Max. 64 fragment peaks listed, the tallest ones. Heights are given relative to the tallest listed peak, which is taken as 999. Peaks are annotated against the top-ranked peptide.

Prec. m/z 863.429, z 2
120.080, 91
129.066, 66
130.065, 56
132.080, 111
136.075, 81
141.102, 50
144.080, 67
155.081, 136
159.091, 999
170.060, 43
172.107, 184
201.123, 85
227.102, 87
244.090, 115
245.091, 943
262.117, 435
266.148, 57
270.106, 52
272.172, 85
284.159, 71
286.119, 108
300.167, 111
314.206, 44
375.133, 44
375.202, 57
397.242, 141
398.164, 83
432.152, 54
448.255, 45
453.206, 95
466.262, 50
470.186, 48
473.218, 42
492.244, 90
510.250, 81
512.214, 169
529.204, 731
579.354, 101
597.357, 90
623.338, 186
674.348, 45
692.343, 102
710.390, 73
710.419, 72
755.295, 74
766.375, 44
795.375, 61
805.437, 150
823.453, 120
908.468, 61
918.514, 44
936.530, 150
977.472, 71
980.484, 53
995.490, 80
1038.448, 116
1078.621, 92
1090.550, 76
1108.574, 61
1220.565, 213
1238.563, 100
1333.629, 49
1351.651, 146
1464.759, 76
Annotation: 262.117 y2 | 375.202 y3 | 129.066 b2 | 244.090 b3 | 398.164 b5 | 529.204 b6 | 755.295 b8 | 1038.448 b11 | 1238.563 b13 | 1351.651 b14 | 1464.759 y14-H2O | 1220.565 b13-H2O | 1333.629 b14-H2O | 266.148 internal-PSV-H2O | 270.106 internal-DPG | 284.159 internal-PSV | 286.119 internal-PGM | 314.206 internal-LSL | 397.242 internal-PSVL | 510.250 internal-PEPSV | 512.214 internal-PGMPE | 597.357 internal-PSVLSL | 623.338 internal-PEPSVL | 159.091 immonium W
Putative peptide: GADPGMPEPSVLSLLWG
Certainty: very strong
Modifications: none
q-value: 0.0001
Species: Mus musculus
Measured neutral mass: 1724.843 Da
Order taken from the database: G1-A2, P4-G5, P7-E8, P9-V11, L12-S13, W16-G17

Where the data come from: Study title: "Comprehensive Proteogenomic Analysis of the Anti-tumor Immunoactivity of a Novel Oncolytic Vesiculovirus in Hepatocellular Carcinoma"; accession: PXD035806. Material from Mus musculus was analysed. Recorded for this sample: extract: FFPE tissue, SDS lysis, FASP trypsin digestion. Digested with trypsin. The mass spectrometer was Orbitrap Exploris 480.